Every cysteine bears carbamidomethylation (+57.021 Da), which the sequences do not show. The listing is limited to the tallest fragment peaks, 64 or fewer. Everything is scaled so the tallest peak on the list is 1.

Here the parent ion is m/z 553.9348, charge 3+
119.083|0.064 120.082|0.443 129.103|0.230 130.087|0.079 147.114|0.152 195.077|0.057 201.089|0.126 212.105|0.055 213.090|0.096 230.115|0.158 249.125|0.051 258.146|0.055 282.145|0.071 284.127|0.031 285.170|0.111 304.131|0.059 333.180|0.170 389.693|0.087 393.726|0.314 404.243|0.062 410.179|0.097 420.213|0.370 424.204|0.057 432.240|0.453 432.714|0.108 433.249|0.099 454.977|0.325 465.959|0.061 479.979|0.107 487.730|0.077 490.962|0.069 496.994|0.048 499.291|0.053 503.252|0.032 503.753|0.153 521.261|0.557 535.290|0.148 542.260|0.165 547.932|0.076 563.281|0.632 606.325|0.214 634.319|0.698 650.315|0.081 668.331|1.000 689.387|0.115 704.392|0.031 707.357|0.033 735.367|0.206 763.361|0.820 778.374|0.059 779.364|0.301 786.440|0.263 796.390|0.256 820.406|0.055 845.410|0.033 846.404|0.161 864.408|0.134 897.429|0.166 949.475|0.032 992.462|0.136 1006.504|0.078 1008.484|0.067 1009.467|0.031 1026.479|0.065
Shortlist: {"RQFMAETQFTSGEK": "99%"}
Elemental formula: C71H110N20O24S
Theoretical neutral mass: 1658.7723 Da
Intensity explained: 74%
Protein: Caprin-1 (CAPRIN1, Q14444)
Residues whose order the peaks leave open: R1-Q2, G12-E13
Assignments: Imm-F = 120.082 | y1-H2O = 129.103 | y1-NH3 = 130.087 | y1 = 147.114 | AE internal = 201.089 | TQ-H2O internal = 212.105 | TQ internal = 230.115 | FT internal = 249.125 | y2-H2O = 258.146 | b4++ = 282.145 | b2 = 285.170 | y3 = 333.180 | y7-H2O++ = 389.693 | a3 = 404.243 | y4 = 420.213 | b3 = 432.240 | b7++ = 432.714 | b8-H2O++ = 487.730 | y5-H2O = 503.252 | y5 = 521.261 | precursor-H2O+++ = 547.932 | b4 = 563.281 | a5 = 606.325 | b5 = 634.319 | y6-H2O = 650.315 | y6 = 668.331 | a6 = 735.367 | b6 = 763.361 | y7-H2O = 778.374 | y7-NH3 = 779.364 | y7 = 796.390 | b7-H2O = 846.404 | b7 = 864.408 | b8 = 992.462 | y9 = 1026.479

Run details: Taxon: Homo sapiens. MS2 fragmentation method: HCD.